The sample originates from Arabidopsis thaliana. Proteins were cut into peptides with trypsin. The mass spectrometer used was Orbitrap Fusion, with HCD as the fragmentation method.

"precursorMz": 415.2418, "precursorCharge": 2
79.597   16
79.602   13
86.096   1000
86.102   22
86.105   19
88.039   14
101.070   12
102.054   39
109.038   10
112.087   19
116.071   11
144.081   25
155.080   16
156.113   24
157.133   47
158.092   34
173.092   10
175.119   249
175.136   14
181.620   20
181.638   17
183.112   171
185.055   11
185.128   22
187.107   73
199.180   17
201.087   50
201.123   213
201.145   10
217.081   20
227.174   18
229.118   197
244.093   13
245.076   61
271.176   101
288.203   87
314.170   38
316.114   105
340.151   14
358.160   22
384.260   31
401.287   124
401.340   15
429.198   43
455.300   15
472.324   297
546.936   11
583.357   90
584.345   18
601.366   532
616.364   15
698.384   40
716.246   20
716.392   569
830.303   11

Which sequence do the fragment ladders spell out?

A neutral mass of 828.469 Da follows from the precursor at m/z 415.2418 with charge 2+.

The y ladder begins at 19.018 (water plus a proton) and is read from the C-terminus:
y1 175.119: +156.101 = R
y2 288.203: +113.084 = L/I
y3 401.287: +113.084 = L/I
y4 472.324: +71.037 = A
y5 601.366: +129.042 = E
y6 716.392: +115.026 = D
Spacing between the final y ion and MH+: 113.08 = L/I

From the N-terminus, the b series, with one proton (1.007) as its origin:
b2 229.118: +228.111 = a gap, perhaps D + L/I, or E + V, or M + P
b3 358.160: +129.042 = E
b4 429.198: +71.038 = A
From the last b ion to the whole peptide (MH+ - H2O): 382.27 = a stretch that the mass alone does not identify

Calculated mass 828.471 Da; matched peptide LDEALLR. The ladders do not distinguish L from I.

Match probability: 0.90
Other candidates: LDEAIIR (prob. 0.05)
Annotated peaks, taking the likeliest candidate: immonium L/I at 86.10, immonium D at 88.04, immonium E at 102.05, immonium R-NH3 at 112.09, int. AL-CO at 157.13, y1-NH3 at 158.09, int. EA-CO at 173.09, y1 at 175.12, int. AL at 185.13, int. LL-CO at 199.18, int. EA at 201.09, a2 at 201.12, int. DE-CO at 217.08, int. LL at 227.17, b2 at 229.12, int. DE at 245.08, y2-NH3 at 271.18, y2 at 288.20, int. EAL at 314.17, int. DEA at 316.11, b3-H2O at 340.15, b3 at 358.16, y3-NH3 at 384.26, y3 at 401.29, b4 at 429.20, y4-NH3 at 455.30, y4 at 472.32, y5-H2O at 583.36, y5-NH3 at 584.35, y5 at 601.37, y6-H2O at 698.38, y6 at 716.39